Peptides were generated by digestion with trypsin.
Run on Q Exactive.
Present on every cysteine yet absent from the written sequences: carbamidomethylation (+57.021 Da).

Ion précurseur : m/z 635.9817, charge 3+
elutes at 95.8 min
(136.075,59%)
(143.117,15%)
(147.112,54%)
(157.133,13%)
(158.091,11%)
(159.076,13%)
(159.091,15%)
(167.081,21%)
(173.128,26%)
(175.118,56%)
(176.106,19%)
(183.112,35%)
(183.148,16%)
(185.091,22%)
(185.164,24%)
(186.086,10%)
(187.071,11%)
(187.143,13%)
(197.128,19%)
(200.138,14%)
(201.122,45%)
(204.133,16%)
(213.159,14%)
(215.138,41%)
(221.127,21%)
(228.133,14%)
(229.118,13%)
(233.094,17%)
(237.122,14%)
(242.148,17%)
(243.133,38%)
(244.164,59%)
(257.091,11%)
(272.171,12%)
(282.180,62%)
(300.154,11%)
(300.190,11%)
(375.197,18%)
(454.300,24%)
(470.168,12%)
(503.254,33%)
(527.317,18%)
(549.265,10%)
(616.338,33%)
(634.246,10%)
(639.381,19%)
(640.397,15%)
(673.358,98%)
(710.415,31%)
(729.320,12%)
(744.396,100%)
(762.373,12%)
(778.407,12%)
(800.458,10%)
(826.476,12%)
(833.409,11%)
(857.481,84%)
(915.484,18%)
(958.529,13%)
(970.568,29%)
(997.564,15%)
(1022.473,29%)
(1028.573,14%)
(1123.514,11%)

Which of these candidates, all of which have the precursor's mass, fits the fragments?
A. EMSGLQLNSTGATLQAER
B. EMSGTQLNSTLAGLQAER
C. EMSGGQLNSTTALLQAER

Answer: B
A count of matched b and y ions gives 4 for A, 9 for B and 5 for C.

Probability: 99%
Peaks accounted for: y1-NH3 = 158.091; y1 = 175.118; a2 = 233.094; internal LAG = 242.148; y3 = 375.197; y4 = 503.254; y5 = 616.338; b6 = 634.246; y6 = 673.358; b7-H2O = 729.320; y7 = 744.396; y8 = 857.481; y9 = 958.529